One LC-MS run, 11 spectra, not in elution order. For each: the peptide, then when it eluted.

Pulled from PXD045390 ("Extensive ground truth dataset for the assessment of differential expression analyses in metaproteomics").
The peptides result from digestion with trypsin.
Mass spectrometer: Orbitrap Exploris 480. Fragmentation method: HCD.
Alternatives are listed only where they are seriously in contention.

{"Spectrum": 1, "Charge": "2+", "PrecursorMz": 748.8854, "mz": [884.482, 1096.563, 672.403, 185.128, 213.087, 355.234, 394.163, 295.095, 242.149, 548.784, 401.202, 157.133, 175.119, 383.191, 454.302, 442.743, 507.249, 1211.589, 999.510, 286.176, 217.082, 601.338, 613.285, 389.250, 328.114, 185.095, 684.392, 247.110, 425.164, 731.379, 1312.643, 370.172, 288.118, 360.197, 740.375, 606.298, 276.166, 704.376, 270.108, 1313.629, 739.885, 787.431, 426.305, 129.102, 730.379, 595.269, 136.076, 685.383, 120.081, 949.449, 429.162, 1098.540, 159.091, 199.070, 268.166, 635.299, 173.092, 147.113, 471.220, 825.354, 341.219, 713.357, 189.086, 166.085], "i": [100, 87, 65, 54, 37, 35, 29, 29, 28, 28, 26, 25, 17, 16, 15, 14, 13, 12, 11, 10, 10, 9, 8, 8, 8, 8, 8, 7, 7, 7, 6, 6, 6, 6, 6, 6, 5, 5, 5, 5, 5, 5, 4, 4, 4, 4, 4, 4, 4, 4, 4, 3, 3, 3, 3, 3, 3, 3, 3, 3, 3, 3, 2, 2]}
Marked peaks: y1 +R (175.119), y2 +T (276.166), y3 +I (389.250), y6 +PSV (672.403), y7 +D (787.431), y8 +P (884.482), y8(2+) (442.743), y9 +D (999.510), y10 +P (1096.563), y10(2+) (548.784), y11 +D (1211.589), y11(2+) (606.298), y12 +T (1312.643), b2 +LA (185.128), b3 +T (286.176), b4 +D (401.202), b6 +PD (613.285), b8 +PD (825.354), b3-H2O (268.166), b4-H2O (383.191), b6-H2O (595.269), a2 (157.133), precursor-NH3(2+) (740.375), internal AT (173.092), internal TD-CO (189.086), internal TD-H2O (199.070), internal DP (213.087), internal TD (217.082), internal ATD-H2O (270.108), internal ATD (288.118), internal DPD (328.114), internal DPDP (425.164), internal TDPD (429.162)
Candidate peptides:
1. LATDPDPDPSVITR | 99%
Elution time: 74.4 minutes

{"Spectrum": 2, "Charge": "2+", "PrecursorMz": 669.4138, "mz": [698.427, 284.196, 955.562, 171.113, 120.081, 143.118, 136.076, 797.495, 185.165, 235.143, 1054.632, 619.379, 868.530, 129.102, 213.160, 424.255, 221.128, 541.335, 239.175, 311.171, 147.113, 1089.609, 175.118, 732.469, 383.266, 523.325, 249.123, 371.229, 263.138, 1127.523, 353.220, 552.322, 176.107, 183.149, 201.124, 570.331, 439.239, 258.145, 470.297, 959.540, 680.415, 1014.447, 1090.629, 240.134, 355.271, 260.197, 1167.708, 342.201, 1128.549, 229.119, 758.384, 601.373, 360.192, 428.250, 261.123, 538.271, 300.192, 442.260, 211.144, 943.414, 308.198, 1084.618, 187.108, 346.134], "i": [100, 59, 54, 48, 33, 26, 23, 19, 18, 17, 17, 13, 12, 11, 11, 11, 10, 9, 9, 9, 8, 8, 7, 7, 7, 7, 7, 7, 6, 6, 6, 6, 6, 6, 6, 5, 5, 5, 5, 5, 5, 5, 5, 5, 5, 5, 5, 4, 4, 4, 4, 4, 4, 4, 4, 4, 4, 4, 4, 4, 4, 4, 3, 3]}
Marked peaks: y1 +K (147.113), y2 +L (260.197), y5 +PLM (601.373), y6 +P (698.427), y7 +V (797.495), y8 +A (868.530), y9 +S (955.562), y10 +V (1054.632), y11 +L (1167.708), b2 +AV (171.113), b3 +L (284.196), b4 +V (383.266), b5 +S (470.297), b6 +A (541.335), y1-H2O (129.102), b6-H2O (523.325), a2 (143.118), a4 (355.271), internal PL-CO (183.149), internal VL-CO (185.165), internal VS (187.108), internal PL (211.144), internal VL (213.160), internal VSA-H2O (240.134), internal VSA (258.145), internal LVS (300.192), internal PPL (308.198), internal LVSA (371.229), internal PPLM (439.239), internal PPLML (552.322)
Candidate peptides:
1. AVLVSAVPPLMLK | 99%
Elution time: 114.2 minutes

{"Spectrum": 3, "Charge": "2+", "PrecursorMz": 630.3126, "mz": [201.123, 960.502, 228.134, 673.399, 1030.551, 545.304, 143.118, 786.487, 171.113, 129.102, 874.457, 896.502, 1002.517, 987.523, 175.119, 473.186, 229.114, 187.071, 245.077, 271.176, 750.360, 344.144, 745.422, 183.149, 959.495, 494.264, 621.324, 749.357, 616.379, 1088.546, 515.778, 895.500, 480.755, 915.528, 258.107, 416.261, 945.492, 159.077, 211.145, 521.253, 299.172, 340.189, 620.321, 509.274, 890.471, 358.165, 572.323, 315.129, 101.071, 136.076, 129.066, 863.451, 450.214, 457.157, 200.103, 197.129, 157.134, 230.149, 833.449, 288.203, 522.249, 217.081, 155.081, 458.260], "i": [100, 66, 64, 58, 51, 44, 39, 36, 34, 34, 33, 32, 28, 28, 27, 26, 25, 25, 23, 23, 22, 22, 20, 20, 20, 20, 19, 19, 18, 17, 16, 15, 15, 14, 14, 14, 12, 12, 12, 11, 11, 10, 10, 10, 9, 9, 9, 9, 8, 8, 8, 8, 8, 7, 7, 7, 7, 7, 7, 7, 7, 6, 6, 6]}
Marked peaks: y1 +R (175.119), y6 (616.379), y7 +E (745.422), y8 +E (874.457), y9 +A (945.492), y10 +G (1002.517), b2 +DA (187.071), b3 +A (258.107), b4 +G (315.129), a2 (159.077)
Candidate peptides:
1. DAAGAEEGGLLTR | 98%
Probably co-isolated: DIDELKEQLR [z=2] - y2 (288.203), b3 (344.144), y3 (416.261), b4 (473.186), y4 (545.304), y5 (673.399), y6 (786.487), y7 (915.528), y8 (1030.551)
Elution time: 66.2 minutes

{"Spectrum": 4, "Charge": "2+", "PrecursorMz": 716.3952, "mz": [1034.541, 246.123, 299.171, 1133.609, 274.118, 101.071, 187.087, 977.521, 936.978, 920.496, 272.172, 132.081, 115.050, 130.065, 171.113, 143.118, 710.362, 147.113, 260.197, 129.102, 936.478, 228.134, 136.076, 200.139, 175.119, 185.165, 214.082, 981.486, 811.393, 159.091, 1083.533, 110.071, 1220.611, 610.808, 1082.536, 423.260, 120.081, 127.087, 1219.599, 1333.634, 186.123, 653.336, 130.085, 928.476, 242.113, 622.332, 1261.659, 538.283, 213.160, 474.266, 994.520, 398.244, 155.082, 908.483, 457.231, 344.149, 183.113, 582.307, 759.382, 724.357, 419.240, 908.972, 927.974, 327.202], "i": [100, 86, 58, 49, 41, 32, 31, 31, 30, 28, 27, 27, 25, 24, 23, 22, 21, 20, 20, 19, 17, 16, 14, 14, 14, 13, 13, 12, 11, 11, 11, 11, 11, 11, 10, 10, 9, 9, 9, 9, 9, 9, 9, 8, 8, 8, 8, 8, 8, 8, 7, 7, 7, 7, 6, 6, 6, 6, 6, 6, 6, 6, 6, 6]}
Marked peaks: y1 +R (175.119), y2 +P (272.172), y3 +F (419.240), y4 +Y (582.307), y5 +A (653.336), y6 +G (710.362), y8 +PL (920.496), y9 +G (977.521), y10 +G (1034.541), y11 +V (1133.609), y12 +Q (1261.659), b2 +AV (171.113), b3 +Q (299.171), b4 +V (398.244), a2 (143.118), internal VQV (327.202), Imm-Q (101.071), Imm-F (120.081), Imm-Y (136.076)
Candidate peptides:
1. AVQVGGPLGAYFPR | 90%
Probably co-isolated: SWGPSLALNHTGLSADDYLK [z=3] - y1 (147.113), y2 (260.197), b2 (274.118), y3 (423.260), y4 (538.283), y9 (981.486), y10 (1082.536), y11 (1219.599), y12 (1333.634)
Elution time: 102.1 minutes

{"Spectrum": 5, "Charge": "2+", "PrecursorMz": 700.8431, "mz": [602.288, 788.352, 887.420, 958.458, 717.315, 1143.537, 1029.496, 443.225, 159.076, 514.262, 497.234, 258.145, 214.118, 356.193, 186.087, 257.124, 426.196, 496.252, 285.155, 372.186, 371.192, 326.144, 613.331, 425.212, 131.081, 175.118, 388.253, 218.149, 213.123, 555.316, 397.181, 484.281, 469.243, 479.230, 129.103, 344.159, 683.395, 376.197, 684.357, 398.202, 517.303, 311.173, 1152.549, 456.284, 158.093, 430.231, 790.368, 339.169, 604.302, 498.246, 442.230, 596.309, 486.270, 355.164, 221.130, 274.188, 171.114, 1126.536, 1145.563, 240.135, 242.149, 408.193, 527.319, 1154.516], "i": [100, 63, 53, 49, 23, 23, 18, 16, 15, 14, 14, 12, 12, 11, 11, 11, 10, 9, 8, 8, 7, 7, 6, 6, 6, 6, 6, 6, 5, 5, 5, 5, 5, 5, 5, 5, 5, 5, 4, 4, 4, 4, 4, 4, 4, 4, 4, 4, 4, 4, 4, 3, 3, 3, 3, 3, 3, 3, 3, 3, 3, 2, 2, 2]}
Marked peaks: y1 +R (175.118), y3 +SN (376.197), y5 +PE (602.288), y6 +D (717.315), y7 +A (788.352), y8 +V (887.420), y9 +A (958.458), y10 +A (1029.496), y11 +N (1143.537), b2 +SA (159.076), b3 +V (258.145), b4 +N (372.186), b5 +A (443.225), b6 +A (514.262), b7 +V (613.331), y1-NH3 (158.093), b3-H2O (240.135), b4-NH3 (355.164), b5-H2O (425.212), b5-NH3 (426.196), b6-H2O (496.252), b6-NH3 (497.234), a2 (131.081), a6 (486.270), internal AV (171.114), internal NA (186.087), internal VN (214.118), internal AAV (242.149), internal NAA (257.124), internal AVN (285.155), internal AVNA (356.193)
Candidate peptides:
1. SAVNAAVADPESNR | 99%
Elution time: 49.6 minutes

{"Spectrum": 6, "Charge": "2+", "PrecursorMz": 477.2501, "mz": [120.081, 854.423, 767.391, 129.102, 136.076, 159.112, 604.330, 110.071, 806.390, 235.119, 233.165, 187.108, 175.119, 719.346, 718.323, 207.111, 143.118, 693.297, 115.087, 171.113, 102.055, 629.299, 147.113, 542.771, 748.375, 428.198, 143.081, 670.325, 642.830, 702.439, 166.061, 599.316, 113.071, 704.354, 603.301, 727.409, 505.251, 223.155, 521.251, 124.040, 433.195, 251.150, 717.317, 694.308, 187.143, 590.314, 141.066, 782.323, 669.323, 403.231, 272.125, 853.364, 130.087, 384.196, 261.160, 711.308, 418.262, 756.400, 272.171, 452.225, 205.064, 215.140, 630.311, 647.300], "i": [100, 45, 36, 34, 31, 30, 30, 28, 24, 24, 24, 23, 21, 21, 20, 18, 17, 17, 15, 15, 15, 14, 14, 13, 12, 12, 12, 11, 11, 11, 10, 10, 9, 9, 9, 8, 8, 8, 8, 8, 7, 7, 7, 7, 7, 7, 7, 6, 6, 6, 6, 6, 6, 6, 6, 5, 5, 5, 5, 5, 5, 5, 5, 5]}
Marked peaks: y1 +K (147.113), y4 +GTI (418.262), y6 +GE (604.330), y7 +Y (767.391), y7(2+) (384.196), y8 +S (854.423), b2 +VS (187.108), b7 (694.308), y1-H2O (129.102), y1-NH3 (130.087), a2 (159.112), Imm-E (102.055), Imm-Y (136.076)
Candidate peptides:
1. VSYGEGTIK | 99%
Elution time: 45.7 minutes

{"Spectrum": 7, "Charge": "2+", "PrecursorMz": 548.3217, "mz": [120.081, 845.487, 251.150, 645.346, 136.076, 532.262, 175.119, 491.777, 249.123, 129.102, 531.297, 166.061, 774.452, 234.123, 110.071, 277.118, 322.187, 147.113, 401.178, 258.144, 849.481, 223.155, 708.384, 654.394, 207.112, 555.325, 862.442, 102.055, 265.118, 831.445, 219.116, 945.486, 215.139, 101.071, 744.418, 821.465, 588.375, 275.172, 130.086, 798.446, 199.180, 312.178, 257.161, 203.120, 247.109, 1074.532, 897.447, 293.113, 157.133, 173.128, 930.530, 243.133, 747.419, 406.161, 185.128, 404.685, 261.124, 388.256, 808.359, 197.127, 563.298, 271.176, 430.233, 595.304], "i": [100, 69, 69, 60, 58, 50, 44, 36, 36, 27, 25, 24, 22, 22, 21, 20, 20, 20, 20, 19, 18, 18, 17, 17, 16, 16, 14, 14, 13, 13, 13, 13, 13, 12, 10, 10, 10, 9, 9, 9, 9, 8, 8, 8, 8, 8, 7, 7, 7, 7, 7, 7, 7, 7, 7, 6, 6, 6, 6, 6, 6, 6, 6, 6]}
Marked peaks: y1 +K (147.113), y2 +Q (275.172), y3 +L (388.256), y5 +SL (588.375), y6 +W (774.452), y7 +A (845.487), y8(2+) +H (491.777), b2 +LH (251.150), b3 +A (322.187), b5 +WS (595.304), b6 +L (708.384), b7 +L (821.465), y1-H2O (129.102), y1-NH3 (130.086), y2-H2O (257.161), y2-NH3 (258.144), a2 (223.155), Imm-Q (101.071), Imm-H (110.071)
Candidate peptides:
1. LHAWSLLQK | 98%
Probably co-isolated: FEEYENSVLGYHR [z=3] - y1 (175.119), b2 (277.118), y2 (312.178), b3 (406.161), y4 (532.262), y5 (645.346), y6 (744.418), y7 (831.445), y8 (945.486), y9 (1074.532)
Elution time: 69.0 minutes

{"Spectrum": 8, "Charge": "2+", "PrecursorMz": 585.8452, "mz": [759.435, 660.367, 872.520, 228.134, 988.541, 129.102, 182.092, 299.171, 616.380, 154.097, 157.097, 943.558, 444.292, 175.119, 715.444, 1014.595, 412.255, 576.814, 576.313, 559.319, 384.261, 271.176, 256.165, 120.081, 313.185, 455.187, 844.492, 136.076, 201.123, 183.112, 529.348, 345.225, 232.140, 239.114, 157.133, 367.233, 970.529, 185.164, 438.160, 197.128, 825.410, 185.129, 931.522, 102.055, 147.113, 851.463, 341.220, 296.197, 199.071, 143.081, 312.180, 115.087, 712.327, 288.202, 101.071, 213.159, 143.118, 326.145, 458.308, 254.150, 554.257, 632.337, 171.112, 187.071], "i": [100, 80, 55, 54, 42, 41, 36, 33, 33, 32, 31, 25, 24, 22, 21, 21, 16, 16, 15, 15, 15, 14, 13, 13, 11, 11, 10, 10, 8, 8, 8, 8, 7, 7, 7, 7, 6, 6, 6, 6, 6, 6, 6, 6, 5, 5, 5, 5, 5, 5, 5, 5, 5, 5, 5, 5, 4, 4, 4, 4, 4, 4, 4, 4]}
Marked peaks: y1 +R (175.119), y2 +I (288.202), y4 +GV (444.292), y5 +D (559.319), y6 +T (660.367), y7 +V (759.435), y8 +L (872.520), y9 +A (943.558), y10 +A (1014.595), b2 +GV (157.097), b3 +A (228.134), b4 +A (299.171), b5 +L (412.255), y2-NH3 (271.176), a2 (129.102), a5 (384.261), internal AA-CO (115.087), internal AA (143.081), internal VA-CO (143.118), internal AL-CO (157.133), internal VA (171.112), internal VT-H2O (183.112), internal AL (185.129), internal LV-CO (185.164), internal VT (201.123), internal LV (213.159), internal AAL (256.165)
Candidate peptides:
1. GVAALVTDGVIR | 99%
Elution time: 90.3 minutes

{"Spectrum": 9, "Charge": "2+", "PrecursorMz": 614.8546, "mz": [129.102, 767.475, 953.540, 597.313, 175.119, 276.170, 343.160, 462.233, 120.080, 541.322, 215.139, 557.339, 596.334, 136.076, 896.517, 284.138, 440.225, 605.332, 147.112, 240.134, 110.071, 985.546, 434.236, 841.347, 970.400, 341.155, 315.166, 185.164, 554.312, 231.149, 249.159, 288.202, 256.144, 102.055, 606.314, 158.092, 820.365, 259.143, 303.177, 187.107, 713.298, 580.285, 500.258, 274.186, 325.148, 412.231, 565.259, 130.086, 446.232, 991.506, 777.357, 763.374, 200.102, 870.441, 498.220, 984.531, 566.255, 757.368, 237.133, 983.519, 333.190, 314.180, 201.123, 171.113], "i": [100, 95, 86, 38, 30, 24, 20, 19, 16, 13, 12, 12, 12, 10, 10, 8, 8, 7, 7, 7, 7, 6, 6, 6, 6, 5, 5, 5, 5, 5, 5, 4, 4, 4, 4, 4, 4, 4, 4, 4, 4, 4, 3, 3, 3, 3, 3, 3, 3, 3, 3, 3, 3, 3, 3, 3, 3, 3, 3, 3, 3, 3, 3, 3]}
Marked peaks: y1 +R (175.119), y5 (557.339), y7 +PL (767.475), y8 +E (896.517), y9 +G (953.540), y10(2+) +K (541.322), b2 +FK (276.170), b3 +G (333.190), b4 +E (462.233), y1-NH3 (158.092), b2-NH3 (259.143), a4 (434.236), internal TL (215.139), internal KGE (315.166), Imm-E (102.055), Imm-F (120.080)
Candidate peptides:
1. FKGEPLPTLAR | 99%
Elution time: 63.3 minutes

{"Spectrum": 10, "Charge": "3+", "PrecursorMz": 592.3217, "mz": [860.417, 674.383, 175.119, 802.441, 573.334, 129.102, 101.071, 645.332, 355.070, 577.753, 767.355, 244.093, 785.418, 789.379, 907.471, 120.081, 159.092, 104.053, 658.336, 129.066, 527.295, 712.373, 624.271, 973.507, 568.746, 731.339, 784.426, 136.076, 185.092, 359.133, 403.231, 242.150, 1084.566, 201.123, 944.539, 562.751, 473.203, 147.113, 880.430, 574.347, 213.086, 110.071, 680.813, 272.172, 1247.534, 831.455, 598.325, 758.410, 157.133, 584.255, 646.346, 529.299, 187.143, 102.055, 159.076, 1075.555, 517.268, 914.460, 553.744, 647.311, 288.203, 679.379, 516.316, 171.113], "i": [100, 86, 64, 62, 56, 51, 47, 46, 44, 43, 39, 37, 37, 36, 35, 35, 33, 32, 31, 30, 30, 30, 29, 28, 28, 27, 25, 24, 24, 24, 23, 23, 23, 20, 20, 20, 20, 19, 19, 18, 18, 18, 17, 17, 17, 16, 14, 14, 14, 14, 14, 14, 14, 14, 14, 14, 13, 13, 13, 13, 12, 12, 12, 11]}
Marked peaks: y1 +R (175.119), y3 +ID (403.231), y4 +L (516.316), y5 +G (573.334), y6 +T (674.383), y7 +Q (802.441), b6 (658.336), b7 +M (789.379), b8 +A (860.417), b9 +I (973.507), y7-H2O (784.426), y7-NH3 (785.418), Imm-Q (101.071), Imm-E (102.055), Imm-M (104.053)
Candidate peptides:
1. KLSEEAMAIQTGLIDR | 90%
Elution time: 82.8 minutes

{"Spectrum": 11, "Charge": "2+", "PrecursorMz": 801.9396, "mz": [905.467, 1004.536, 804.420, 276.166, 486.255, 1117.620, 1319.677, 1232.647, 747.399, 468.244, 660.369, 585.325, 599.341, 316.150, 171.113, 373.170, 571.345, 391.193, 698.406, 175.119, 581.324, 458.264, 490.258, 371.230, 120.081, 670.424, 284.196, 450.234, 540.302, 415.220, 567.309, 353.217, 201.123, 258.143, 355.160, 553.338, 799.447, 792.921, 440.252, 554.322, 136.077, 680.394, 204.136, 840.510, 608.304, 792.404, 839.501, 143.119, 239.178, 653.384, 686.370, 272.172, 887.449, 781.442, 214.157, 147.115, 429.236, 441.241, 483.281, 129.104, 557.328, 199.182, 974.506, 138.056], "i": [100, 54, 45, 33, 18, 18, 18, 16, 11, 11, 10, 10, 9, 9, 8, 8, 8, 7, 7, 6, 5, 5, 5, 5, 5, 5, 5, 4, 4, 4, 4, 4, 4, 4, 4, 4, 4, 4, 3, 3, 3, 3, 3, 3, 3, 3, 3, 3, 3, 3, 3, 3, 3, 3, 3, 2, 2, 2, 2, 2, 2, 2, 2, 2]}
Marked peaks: y1 +R (175.119), y2 +T (276.166), y3 +D (391.193), y4 +V (490.258), y6 +GL (660.369), y7 +S (747.399), y8 +G (804.420), y9 +T (905.467), y10 +V (1004.536), y11 +L (1117.620), y12 +D (1232.647), y13 +S (1319.677), b2 +LG (171.113), b3 +L (284.196), b4 +S (371.230), b5 +D (486.255), b6 +L (599.341), b7 +V (698.406), y9-H2O (887.449), b4-H2O (353.217), b5-H2O (468.244), b6-H2O (581.324), b7-H2O (680.394), b8-H2O (781.442), a2 (143.119), a5 (458.264), a6 (571.345), internal LS (201.123), internal GLS (258.143), internal LSD (316.150), internal GLSD (373.170), internal SDLV (415.220), internal LSDL (429.236)
Candidate peptides:
1. LGLSDLVTGSGLVDTR | 99%
Elution time: 118.7 minutes